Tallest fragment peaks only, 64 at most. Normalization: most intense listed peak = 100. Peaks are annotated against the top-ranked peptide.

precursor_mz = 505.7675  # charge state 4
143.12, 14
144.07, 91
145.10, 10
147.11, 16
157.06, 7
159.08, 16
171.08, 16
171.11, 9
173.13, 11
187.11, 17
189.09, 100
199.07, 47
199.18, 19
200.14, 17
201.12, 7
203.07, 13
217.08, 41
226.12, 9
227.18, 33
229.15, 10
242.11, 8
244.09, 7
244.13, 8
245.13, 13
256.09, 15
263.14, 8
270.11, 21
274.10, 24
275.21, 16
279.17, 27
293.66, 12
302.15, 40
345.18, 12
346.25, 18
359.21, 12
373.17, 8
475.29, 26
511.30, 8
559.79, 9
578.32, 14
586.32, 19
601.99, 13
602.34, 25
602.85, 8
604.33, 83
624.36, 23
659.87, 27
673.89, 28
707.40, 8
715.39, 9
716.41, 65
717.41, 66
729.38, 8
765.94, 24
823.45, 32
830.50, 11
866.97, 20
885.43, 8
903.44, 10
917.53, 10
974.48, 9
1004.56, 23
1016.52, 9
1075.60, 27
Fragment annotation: y1 at 147.11 | int AS at 159.08 | int SL-CO at 173.13 | a2 at 189.09 | b2-H2O at 199.07 | int LI-CO at 199.18 | int KA at 200.14 | int SL at 201.12 | int SD at 203.07 | b2 at 217.08 | int LI at 227.18 | int DK at 244.13 | int ASD-H2O at 256.09 | b3-H2O at 270.11 | int ASD at 274.10 | y2 at 275.21 | y5-H2O^2 at 293.66 | y3 at 346.25 | y6^2 at 359.21 | int ASDV at 373.17 | y4 at 475.29 | y16^3 at 578.32 | y5-H2O at 586.32 | y17^3 at 601.99 | y5 at 604.33 | y12^2 at 659.87 | y13-H2O^2 at 707.40 | y13^2 at 716.41 | y6 at 717.41 | y14^2 at 765.94 | y15^2 at 823.45 | y7 at 830.50 | y16^2 at 866.97 | y8 at 917.53 | y9 at 1004.56 | y10 at 1075.60
Ranked matches:
- DTASDVLDKASSLIEEAKK: 99%
Molecular formula: C85H146N22O34; Explained intensity: 67%

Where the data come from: In terms of species, the sample is from Homo sapiens. Recorded for this sample: material: lung tissue; clinical group: lung adenocarcinoma tumor; method: nanoLC-MS/MS, Q Exactive Plus, data-dependent, label-free. Fragmentation was carried out by HCD.